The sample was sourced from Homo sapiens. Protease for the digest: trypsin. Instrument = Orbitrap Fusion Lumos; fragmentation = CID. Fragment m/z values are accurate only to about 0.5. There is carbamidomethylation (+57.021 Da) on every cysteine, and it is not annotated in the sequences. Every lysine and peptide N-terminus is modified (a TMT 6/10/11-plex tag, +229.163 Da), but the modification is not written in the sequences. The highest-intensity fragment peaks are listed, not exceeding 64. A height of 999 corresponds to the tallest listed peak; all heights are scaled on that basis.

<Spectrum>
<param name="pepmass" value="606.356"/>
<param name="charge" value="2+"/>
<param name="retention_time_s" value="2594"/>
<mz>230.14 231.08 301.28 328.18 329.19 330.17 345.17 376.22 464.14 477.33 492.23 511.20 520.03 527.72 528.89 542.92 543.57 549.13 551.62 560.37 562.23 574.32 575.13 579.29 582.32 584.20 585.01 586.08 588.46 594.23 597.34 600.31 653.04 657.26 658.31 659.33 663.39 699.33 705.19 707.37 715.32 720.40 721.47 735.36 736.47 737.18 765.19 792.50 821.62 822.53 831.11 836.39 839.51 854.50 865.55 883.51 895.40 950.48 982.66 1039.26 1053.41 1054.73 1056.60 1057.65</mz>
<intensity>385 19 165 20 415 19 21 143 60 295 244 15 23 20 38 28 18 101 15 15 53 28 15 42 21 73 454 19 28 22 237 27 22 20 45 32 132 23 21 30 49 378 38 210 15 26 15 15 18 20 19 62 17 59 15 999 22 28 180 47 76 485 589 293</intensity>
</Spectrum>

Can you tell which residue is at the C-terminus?
K (lysine).

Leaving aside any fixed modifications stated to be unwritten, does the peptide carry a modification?
No, none.

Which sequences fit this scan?
VYGGETK
Conf.: 95%
Also possible: none

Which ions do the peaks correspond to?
{"y6": 883.51, "b1": 329.19, "y5": 720.40, "y2": 477.33, "b2": 492.23, "p-H2O++": 597.34, "b5": 735.36, "a1": 301.28, "y1": 376.22, "y4": 663.39, "b3": 549.13, "b6": 836.39, "y5 isotope": 721.47, "a5": 707.37, "b5 isotope": 736.47}

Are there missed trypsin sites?
No missed sites.